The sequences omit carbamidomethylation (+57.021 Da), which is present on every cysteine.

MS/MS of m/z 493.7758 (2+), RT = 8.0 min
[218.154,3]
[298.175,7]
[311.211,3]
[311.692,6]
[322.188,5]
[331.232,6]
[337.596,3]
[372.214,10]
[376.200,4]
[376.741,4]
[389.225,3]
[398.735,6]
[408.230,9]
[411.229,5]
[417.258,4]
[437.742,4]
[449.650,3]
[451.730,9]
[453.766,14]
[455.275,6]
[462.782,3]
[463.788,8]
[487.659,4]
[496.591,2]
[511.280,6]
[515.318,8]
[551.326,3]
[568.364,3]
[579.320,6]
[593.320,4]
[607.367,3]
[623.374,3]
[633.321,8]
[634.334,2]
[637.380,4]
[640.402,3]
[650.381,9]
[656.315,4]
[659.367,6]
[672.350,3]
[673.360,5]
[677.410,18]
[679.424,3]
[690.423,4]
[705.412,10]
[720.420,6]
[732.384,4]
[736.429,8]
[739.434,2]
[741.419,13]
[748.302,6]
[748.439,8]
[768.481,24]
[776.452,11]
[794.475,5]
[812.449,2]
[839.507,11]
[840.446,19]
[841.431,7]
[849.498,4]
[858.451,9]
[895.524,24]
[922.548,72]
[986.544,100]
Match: M(ox)APRPSLAK [moderate, 75%]
Peak identities: {"218.15": "y2", "331.23": "y3", "376.20": "b7-H2O²⁺", "515.32": "y5", "656.32": "b6", "768.48": "y7", "812.45": "a8", "839.51": "y8", "840.45": "b8", "986.54": "precursor"}

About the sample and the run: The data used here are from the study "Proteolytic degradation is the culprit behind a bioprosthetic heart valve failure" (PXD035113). The sample comes from Homo sapiens. The proteins underwent trypsin digestion. Note that the instrument was maXis.